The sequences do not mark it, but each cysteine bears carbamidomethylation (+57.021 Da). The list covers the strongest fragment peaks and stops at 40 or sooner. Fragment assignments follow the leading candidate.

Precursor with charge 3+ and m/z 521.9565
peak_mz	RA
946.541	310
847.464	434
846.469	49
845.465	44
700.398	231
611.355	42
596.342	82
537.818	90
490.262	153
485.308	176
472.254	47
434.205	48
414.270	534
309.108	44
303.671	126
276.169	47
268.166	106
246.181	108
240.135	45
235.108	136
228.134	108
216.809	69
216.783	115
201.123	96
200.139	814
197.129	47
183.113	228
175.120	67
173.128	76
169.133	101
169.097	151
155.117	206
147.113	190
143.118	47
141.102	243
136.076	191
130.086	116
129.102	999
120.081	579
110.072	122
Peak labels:
- y1+ +K, 147.113
- y2+ +V, 246.181
- y4+ +PA, 414.270
- y5+ +A, 485.308
- y7+ +SQ, 700.398
- y8+ +F, 847.464
- y9+ +V, 946.541
- y10++ +K, 537.818
- y11++ +F, 611.355
- b2+ +NI, 228.134
- y1-H2O+, 129.102
- y1-NH3+, 130.086
- y6-NH3+, 596.342
- a2+, 200.139
- int AP-CO, 141.102
- int AP, 169.097
- int FS, 235.108
- int APA, 240.135
- int PAV, 268.166
- int FK, 276.169
- int FSQA, 434.205
- int DFKV, 490.262
- immonium F, 120.081
Leading candidate: NIDFKVFSQAPAVK
Probability: 99%
Competing matches: n/a
Mods: none; Intensity explained: 77%; Backbone bonds with an ion: 10 of 13; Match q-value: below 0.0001; Protein: Aspartate--tRNA ligase 2 (aspS2, Q8DRV9); Location: 305-318; Protein's organism: Streptococcus mutans; Precursor neutral mass: 1562.848 Da

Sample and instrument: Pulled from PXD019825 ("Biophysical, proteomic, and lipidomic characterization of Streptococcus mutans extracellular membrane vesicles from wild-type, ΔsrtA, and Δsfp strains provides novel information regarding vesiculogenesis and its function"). Sampled organism(s): Streptococcus mutans serotype C. Sample conditions: material: cytoplasmic membrane; medium: Terleckyj defined medium; genotype: wild type. Cleaved with trypsin. Acquisition instrument: Q Exactive HF.